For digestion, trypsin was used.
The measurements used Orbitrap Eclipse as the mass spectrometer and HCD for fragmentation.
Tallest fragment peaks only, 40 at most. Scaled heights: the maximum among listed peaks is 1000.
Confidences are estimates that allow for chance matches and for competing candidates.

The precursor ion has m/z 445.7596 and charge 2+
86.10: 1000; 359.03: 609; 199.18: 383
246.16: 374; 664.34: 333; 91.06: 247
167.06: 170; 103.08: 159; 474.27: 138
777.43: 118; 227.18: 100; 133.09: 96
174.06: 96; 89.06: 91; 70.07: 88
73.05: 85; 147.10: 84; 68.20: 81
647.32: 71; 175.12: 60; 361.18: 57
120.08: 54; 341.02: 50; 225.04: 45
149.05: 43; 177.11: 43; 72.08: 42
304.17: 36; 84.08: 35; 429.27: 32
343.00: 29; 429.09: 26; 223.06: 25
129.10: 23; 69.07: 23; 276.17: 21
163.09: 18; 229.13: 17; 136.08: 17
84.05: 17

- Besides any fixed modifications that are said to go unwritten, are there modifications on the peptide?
  Modified: yes (oxidation to kynurenine on W3).

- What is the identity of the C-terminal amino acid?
  Arginine (R)

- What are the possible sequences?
    ILW[Trp->Kynurenin]IDAR (prob. 0.90)

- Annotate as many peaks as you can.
  y1 (175.12), y2 (246.16), y3 (361.18), y4 (474.27), y5 (664.34), y6 (777.43), b2 (227.18), y2-NH3 (229.13), y5-NH3 (647.32), a2 (199.18), LW[Trp->Kynurenin]-CO internal (276.17), LW[Trp->Kynurenin] internal (304.17), imm L/I (86.10)

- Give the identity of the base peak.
  The peak at m/z 86.10 is the ion imm L/I, which here means the immonium ion of leucine or isoleucine.

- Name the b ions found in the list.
  b2.